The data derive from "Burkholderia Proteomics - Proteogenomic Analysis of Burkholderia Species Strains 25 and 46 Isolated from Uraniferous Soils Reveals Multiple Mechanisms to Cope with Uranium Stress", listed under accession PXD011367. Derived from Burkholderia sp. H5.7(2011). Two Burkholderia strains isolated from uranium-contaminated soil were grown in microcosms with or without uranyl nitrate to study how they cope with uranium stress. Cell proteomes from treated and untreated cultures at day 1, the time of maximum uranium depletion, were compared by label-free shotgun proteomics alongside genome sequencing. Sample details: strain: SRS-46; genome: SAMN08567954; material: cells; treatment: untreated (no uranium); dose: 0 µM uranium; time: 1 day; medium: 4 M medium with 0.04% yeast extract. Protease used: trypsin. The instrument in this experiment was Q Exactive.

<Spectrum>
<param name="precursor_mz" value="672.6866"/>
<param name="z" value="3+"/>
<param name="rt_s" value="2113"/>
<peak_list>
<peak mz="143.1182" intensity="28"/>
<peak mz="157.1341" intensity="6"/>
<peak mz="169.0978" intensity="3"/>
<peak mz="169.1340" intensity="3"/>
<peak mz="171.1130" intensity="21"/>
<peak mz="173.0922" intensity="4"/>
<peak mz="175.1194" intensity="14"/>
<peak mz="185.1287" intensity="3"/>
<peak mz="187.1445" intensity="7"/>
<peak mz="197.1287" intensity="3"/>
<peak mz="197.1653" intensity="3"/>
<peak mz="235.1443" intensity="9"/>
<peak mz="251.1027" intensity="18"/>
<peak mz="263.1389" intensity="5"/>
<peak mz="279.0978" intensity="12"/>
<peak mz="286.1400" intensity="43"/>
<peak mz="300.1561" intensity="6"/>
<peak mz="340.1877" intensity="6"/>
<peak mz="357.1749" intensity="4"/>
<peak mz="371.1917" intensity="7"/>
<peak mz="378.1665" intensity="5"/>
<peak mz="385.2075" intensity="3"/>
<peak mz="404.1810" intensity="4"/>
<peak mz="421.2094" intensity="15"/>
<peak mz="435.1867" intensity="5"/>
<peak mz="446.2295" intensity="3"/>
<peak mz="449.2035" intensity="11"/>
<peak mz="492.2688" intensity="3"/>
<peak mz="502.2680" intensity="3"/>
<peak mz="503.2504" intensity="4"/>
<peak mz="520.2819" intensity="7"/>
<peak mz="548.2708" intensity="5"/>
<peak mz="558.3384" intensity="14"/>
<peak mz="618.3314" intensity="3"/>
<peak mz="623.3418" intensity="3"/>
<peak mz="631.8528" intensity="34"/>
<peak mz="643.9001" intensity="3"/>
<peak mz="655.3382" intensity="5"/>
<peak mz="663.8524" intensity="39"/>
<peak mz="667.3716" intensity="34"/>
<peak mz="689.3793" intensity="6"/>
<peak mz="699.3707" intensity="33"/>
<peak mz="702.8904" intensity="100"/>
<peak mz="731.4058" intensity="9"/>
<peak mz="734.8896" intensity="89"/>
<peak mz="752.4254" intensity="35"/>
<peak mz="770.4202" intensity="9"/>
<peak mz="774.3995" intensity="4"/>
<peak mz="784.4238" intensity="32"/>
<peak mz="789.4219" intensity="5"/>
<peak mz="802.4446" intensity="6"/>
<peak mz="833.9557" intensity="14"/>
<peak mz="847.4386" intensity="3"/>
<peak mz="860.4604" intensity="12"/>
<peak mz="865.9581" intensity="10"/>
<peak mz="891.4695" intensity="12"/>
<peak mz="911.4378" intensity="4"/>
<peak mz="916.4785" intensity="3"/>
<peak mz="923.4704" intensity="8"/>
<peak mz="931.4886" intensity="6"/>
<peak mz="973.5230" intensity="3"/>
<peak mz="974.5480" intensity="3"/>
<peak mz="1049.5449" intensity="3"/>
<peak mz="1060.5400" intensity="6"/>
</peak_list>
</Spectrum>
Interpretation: GIDYVAAPVM(+15.99)GRPDVAAAAR 50% or GLDYVAAPVM(+15.99)GRPDVAAAAR 50%
The sequence fits with Ile and with Leu.
Peaks accounted for, assuming the first:
143.1182 → a2+
169.0978 → int(AP)
169.1340 → int(PV-CO)
171.1130 → b2+
175.1194 → y1+
197.1287 → int(PV)
235.1443 → int(YV-CO)
251.1027 → int(DY-CO)
263.1389 → int(YV)
279.0978 → int(DY)
286.1400 → b3+
357.1749 → int(DVAA)
378.1665 → int(DYV)
421.2094 → a4+
449.2035 → b4+
492.2688 → y10++
548.2708 → b5+
558.3384 → y6+
631.8528 → y13-CH4SO++
655.3382 → y13-NH3++
663.8524 → y13++
667.3716 → y14-CH4SO++
699.3707 → y14++
702.8904 → y15-CH4SO++
734.8896 → y15++
752.4254 → y16-CH4SO++
770.4202 → y8+
784.4238 → y16++
833.9557 → y17-CH4SO++
865.9581 → y17++
891.4695 → y18-CH4SO++
923.4704 → y18++